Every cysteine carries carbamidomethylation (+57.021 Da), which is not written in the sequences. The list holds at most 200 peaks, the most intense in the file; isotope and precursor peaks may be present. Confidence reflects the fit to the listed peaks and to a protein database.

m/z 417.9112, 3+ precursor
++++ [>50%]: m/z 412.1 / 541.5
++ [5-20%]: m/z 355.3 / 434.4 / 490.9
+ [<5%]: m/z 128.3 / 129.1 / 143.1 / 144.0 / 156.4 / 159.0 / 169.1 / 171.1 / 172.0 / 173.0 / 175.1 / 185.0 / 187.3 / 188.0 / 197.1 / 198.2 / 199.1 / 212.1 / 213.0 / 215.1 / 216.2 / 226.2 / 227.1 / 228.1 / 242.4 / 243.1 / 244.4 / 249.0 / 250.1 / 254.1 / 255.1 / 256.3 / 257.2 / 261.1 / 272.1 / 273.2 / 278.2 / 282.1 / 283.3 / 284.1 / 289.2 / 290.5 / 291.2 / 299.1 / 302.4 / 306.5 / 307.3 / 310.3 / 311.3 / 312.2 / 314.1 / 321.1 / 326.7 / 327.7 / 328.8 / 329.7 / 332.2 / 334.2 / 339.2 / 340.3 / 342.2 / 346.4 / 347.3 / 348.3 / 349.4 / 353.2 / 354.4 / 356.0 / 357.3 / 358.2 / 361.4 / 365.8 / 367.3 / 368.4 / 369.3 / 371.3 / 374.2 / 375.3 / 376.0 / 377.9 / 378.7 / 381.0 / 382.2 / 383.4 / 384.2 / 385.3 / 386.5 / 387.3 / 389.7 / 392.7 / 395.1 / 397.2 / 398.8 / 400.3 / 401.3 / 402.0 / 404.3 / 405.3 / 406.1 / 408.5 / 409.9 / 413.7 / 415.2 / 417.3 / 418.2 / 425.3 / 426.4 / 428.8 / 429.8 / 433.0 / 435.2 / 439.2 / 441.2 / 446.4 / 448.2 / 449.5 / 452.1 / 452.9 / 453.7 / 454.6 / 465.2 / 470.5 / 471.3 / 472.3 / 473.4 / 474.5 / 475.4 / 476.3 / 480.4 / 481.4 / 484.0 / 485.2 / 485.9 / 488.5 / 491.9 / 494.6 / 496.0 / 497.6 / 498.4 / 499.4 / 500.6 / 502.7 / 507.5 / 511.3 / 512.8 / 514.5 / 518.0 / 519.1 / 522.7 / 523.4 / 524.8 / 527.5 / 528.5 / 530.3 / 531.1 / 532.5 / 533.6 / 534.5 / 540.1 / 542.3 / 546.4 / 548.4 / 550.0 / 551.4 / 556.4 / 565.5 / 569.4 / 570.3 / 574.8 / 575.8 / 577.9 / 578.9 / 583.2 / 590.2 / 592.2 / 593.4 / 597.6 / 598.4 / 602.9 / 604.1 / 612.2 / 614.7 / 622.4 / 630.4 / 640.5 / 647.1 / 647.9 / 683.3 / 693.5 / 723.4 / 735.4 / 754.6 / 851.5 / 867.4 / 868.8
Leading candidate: GLTILAATQAHR - probable
Modifications: none; Molecular formula: C54H94N18O16; Precursor error: +1.8 ppm; Explained intensity: 76%; Bond coverage: 4 of 11; Protein match: PucR family transcriptional regulator (H641_00834, U1F348); Taxon: Cutibacterium granulosum; Measured neutral mass: 1250.712 Da
Annotation:
ion	m/z
a2	143.1
b2	171.1
b4-H2O	367.3
b4-H2O iso1	368.4
y7²⁺	377.9
precursor-H2O³⁺	412.1
y8²⁺	434.4
y9²⁺	490.9
y10²⁺	541.5

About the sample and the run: The analysed material came from Cutibacterium granulosum DSM 20700. Digestion was done with trypsin. How were the spectra acquired? On Orbitrap Fusion Lumos, using CID. Fragment tolerance: 0.5 m/z.